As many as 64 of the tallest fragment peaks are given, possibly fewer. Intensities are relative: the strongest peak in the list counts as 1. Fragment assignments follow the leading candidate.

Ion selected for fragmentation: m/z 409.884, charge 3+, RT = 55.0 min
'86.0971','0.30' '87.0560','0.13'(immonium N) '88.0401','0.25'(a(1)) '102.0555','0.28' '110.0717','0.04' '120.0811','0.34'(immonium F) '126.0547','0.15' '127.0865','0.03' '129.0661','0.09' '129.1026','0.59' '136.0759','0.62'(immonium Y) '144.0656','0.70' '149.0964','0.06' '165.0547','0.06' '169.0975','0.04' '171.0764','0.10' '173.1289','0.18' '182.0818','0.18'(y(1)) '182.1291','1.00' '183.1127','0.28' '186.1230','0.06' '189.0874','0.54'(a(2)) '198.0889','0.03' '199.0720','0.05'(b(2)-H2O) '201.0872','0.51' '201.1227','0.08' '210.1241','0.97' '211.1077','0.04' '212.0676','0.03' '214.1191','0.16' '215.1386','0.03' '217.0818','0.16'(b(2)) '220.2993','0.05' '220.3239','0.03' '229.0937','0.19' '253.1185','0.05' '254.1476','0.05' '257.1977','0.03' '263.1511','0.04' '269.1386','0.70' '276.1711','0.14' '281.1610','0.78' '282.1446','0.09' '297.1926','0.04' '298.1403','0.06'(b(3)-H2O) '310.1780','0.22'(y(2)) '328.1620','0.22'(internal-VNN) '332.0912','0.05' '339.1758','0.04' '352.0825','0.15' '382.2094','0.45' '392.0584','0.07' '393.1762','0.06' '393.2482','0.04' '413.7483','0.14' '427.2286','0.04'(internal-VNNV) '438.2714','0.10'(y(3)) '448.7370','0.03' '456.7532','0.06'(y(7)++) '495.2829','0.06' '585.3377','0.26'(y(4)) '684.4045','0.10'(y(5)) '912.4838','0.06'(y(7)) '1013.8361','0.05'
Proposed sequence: DTVNNVFKKY (confidence 0.99)
PTMs: none; Calculated mass: 1226.6295 Da; Protein's organism: Homo sapiens; Precursor neutral mass: 1226.630 Da

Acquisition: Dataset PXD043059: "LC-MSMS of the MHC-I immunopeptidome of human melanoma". The sample comes from Homo sapiens. The workflow contained no protease digestion step. Instrument of acquisition: orbitrap.